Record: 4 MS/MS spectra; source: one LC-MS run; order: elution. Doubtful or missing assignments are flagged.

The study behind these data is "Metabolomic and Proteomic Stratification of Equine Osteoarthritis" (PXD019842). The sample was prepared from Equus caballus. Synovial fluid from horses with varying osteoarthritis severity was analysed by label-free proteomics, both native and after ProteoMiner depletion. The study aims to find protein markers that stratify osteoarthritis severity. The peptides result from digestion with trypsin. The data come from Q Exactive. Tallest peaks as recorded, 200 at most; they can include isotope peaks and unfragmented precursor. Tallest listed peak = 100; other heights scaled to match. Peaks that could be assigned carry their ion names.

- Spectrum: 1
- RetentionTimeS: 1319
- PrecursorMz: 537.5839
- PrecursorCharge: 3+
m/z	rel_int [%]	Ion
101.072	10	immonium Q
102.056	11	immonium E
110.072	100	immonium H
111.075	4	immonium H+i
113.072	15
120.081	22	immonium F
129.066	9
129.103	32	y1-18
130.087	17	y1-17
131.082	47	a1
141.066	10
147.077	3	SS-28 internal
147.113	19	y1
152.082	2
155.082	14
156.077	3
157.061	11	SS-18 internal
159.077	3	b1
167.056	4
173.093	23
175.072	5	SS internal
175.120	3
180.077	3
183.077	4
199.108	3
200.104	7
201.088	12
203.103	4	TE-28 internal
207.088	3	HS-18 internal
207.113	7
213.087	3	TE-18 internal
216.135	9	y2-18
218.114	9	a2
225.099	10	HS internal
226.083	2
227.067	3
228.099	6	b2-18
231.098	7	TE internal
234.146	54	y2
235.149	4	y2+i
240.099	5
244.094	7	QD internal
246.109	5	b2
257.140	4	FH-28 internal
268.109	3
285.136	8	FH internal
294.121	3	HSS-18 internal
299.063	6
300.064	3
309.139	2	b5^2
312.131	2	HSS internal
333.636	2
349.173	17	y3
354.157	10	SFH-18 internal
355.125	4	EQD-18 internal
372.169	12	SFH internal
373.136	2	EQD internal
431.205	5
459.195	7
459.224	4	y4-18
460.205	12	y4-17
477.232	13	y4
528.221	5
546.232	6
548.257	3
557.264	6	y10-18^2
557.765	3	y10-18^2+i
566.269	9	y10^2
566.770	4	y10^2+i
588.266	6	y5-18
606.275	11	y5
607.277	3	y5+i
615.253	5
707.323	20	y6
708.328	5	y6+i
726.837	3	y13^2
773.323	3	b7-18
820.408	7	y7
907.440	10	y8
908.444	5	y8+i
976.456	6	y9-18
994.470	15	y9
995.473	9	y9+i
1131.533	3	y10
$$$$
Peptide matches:
1. (cam)-TSSFHSSLTEQDSK, 0.85
2. something else, 0.15
Modified residues: carbamidomethylation on the N-terminus
Theoretical neutral mass: 1609.7220 Da
Matched intensity: 78%

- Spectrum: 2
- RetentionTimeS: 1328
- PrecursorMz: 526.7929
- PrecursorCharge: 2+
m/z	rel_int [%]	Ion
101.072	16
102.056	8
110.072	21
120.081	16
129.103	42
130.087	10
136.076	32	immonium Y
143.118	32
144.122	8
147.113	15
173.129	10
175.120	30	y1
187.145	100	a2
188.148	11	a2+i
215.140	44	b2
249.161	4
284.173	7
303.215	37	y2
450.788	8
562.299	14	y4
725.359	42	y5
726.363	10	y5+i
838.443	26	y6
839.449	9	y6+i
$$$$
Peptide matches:
1. TLIYSD(cam)KR, 0.60
2. TLIYATNTR, 0.10
3. something else, 0.30
Another sequence also explains some of the peaks.

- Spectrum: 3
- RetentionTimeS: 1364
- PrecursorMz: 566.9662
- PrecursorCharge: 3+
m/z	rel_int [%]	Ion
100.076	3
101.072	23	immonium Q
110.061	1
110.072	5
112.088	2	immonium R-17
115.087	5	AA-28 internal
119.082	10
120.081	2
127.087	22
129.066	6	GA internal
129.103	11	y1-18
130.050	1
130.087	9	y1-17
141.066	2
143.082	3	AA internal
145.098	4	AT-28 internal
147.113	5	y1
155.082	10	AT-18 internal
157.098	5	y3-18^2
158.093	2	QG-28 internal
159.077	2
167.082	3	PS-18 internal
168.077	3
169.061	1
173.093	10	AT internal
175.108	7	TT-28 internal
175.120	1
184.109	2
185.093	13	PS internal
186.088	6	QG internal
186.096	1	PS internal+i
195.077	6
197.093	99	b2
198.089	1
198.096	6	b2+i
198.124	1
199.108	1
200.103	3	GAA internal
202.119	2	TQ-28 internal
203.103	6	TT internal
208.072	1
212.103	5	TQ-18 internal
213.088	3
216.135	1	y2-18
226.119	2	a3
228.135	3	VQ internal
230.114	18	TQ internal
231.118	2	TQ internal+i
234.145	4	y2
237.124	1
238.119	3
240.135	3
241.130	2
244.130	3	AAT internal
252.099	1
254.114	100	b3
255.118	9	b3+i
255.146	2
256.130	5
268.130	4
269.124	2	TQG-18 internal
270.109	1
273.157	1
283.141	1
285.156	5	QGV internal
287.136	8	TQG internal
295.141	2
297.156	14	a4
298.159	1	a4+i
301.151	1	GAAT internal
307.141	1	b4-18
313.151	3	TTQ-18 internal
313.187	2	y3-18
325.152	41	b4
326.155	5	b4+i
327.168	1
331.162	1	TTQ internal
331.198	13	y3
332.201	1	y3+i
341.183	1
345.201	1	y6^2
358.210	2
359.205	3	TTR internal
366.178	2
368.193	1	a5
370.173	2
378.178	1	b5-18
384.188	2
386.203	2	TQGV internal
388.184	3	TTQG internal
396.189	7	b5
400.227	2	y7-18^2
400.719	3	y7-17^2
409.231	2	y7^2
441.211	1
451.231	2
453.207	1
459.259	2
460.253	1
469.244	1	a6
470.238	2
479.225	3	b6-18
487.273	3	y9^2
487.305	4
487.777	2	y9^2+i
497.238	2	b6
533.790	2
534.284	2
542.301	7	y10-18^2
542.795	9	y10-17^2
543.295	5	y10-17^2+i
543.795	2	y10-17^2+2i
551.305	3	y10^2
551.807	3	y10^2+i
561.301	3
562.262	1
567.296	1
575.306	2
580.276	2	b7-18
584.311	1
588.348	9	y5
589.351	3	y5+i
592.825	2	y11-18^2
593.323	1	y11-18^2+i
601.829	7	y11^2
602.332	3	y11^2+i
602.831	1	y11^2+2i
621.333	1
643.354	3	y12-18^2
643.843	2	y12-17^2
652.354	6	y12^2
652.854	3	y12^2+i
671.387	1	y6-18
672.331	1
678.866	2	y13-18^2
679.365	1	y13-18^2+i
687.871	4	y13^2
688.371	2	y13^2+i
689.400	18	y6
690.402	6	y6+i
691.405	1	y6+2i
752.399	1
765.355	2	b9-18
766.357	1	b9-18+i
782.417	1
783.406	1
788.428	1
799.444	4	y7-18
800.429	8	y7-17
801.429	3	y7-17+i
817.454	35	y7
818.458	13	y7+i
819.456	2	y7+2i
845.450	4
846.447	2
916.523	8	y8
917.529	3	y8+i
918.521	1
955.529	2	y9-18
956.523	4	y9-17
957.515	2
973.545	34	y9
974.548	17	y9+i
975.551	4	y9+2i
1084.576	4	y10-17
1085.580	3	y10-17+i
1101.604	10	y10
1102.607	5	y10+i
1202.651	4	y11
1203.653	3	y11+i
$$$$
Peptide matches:
1. VN(-nh3)GAATTQGVQTTRPSK, 0.75
2. something else, 0.25

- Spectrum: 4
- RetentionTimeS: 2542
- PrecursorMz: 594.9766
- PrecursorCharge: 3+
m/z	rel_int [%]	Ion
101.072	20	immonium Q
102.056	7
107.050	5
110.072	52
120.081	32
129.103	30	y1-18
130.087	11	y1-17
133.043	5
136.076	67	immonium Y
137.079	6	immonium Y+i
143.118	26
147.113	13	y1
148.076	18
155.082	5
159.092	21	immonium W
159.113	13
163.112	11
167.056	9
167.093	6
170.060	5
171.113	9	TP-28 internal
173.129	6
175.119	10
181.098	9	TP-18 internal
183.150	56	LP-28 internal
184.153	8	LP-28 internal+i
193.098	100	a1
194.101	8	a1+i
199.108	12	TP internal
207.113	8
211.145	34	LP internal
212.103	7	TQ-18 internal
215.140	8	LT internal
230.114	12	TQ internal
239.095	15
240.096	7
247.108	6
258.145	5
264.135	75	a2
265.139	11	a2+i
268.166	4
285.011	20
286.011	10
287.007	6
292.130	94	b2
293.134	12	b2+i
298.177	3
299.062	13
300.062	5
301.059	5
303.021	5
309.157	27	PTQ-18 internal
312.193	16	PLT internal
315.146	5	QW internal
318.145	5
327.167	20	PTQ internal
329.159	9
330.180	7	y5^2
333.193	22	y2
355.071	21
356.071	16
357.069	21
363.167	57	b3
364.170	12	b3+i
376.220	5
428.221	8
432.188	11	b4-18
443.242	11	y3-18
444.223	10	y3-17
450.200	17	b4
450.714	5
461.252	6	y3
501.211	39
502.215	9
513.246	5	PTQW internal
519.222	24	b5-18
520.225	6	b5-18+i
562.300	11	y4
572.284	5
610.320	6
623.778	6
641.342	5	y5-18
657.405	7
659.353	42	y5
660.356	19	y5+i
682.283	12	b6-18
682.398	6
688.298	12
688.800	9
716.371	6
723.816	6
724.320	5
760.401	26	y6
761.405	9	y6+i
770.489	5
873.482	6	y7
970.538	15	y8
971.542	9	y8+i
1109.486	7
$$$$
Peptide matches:
1. (cam)-YAASSYLPLTPTQWK, 0.75
2. something else, 0.25